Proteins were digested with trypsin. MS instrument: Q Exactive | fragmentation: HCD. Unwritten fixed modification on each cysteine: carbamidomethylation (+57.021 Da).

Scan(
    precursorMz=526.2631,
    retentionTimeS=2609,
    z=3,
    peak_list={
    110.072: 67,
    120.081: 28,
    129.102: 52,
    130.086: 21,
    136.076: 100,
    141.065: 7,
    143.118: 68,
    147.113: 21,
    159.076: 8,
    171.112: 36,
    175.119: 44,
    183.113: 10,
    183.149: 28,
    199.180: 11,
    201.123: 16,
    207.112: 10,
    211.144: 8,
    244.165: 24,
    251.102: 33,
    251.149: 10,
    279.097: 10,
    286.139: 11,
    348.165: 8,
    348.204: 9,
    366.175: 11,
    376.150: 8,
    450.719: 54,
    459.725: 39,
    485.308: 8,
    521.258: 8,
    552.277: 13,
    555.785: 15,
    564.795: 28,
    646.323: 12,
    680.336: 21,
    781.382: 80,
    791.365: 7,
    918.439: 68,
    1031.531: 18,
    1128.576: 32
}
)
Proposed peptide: none found
Neutral mass: 1575.767 Da